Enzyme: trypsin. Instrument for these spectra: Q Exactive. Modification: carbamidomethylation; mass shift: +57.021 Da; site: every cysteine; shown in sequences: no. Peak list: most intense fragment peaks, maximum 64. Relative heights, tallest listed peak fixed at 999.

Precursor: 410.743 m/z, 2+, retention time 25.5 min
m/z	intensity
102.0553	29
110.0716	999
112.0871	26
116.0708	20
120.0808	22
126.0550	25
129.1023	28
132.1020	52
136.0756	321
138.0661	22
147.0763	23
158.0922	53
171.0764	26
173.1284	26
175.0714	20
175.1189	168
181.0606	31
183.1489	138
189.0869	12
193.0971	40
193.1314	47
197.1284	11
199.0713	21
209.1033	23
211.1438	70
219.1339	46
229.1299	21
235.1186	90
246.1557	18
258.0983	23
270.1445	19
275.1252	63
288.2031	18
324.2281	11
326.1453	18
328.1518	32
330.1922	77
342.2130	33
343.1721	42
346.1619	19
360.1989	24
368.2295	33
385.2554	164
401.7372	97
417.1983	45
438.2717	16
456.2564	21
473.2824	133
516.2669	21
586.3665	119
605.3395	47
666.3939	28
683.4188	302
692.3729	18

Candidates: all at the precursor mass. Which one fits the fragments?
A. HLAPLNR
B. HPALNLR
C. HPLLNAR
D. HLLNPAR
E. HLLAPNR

Answer: C
Totals of matched b and y ions: 3 for A, 6 for B, 8 for C, 5 for D and 4 for E.

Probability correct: 0.99
What each peak is: immonium H 110.0716, immonium R-NH3 112.0871, y1-NH3 158.0922, y1 175.1189, int. PL-CO 183.1489, int. PL 211.1438, y2-NH3 229.1299, b2 235.1186, y2 246.1557, int. PLL 324.2281, b3-H2O 330.1922, y6²⁺ 342.2130, y3-NH3 343.1721, y3 360.1989, p-H2O²⁺ 401.7372, int. PLLN 438.2717, y4-NH3 456.2564, y4 473.2824, y5 586.3665, y6-NH3 666.3939, y6 683.4188